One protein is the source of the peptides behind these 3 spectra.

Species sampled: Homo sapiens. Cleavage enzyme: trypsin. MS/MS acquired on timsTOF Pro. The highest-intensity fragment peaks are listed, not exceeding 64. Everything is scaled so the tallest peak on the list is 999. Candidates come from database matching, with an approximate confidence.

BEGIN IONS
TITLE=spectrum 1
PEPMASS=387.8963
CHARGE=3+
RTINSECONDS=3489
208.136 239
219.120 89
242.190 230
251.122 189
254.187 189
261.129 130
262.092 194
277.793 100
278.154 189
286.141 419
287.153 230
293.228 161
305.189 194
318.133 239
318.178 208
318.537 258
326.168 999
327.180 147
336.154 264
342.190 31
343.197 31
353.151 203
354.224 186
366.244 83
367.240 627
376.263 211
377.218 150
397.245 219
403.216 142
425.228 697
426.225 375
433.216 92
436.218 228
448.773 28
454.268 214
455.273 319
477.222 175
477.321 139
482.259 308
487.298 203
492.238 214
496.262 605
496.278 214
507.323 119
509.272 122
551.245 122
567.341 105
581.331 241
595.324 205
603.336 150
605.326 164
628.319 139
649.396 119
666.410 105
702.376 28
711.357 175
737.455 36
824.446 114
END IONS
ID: LKPLDVAFMK - 98%
Peaks accounted for: 278.154 [y2+ +MK], 425.228 [y3+ +F], 496.262 [y4+ +A], 595.324 [y5+ +V], 242.190 [b2+ +LK], 567.341 [b5+ +PLD], 666.410 [b6+ +V], 737.455 [b7+ +A], 261.129 [y2-NH3+], 403.216 [y7-H2O++], 649.396 [b6-NH3+], 286.141 [internal DVA], 454.268 [internal KPLD], 496.278 [internal PLDVA]

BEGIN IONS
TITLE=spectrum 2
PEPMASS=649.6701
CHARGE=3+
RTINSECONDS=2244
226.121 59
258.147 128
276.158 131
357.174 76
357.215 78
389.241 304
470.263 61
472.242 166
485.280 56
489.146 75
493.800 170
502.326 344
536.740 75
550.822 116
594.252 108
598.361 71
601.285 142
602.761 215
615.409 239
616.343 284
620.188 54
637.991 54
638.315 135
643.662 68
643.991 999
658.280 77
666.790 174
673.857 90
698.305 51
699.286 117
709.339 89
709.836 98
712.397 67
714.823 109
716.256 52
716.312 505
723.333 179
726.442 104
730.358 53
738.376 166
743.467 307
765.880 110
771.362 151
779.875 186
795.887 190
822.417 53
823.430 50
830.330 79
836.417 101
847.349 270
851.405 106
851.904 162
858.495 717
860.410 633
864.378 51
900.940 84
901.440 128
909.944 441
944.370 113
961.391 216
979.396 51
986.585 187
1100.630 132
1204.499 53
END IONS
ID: KVEN(deam)EDMNKDQILLEK - 99%
Peaks accounted for: 276.158 [y2+ +EK], 389.241 [y3+ +L], 502.326 [y4+ +L], 615.409 [y5+ +I], 743.467 [y6+ +Q], 858.495 [y7+ +D], 986.585 [y8+ +K], 493.800 [y8++], 1100.630 [y9+ +N], 550.822 [y9++], 616.343 [y10++ +M], 673.857 [y11++ +D], 738.376 [y12++ +E], 795.887 [y13++ +N(deam)], 860.410 [y14++ +E], 909.944 [y15++ +V], 357.215 [b3+ +KVE], 472.242 [b4+ +N(deam)], 601.285 [b5+ +E], 716.312 [b6+ +D], 847.349 [b7+ +M], 961.391 [b8+ +N], 602.761 [b10++ +KD], 666.790 [b11++ +Q], 723.333 [b12++ +I], 779.875 [b13++ +L], 836.417 [b14++ +L], 900.940 [b15++ +E], 258.147 [y2-H2O+], 726.442 [y6-NH3+], 485.280 [y8-NH3++], 851.405 [y14-H2O++], 851.904 [y14-NH3++], 901.440 [y15-NH3++], 698.305 [b6-H2O+], 699.286 [b6-NH3+], 830.330 [b7-NH3+], 944.370 [b8-NH3+], 536.740 [b9-NH3++], 594.252 [b10-NH3++], 658.280 [b11-NH3++], 714.823 [b12-NH3++], 771.362 [b13-NH3++], 643.662 [precursor-H2O+++], 643.991 [precursor-NH3+++], 470.263 [internal DQIL], 489.146 [internal EN(deam)ED]

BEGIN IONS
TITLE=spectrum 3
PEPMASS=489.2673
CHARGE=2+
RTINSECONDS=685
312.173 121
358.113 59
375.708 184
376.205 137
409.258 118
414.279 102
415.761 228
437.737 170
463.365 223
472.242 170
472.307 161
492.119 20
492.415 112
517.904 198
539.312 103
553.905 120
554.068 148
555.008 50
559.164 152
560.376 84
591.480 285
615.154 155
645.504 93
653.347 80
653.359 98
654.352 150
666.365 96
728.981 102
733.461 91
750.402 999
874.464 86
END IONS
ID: NLPNQVHR - 95%
Peaks accounted for: 312.173 [y2+ +HR], 539.312 [y4+ +QV], 653.347 [y5+ +N], 750.402 [y6+ +P], 375.708 [y6++], 666.365 [b6+]

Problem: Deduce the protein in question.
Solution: Septin-2 (SEPTIN2, Q15019).

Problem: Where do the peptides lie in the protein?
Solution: NLPNQVHR (22-29), LKPLDVAFMK (160-169), KVENEDMNKDQILLEK (310-325).

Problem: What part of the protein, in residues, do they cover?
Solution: 9% of the protein: 34 of 361 residues.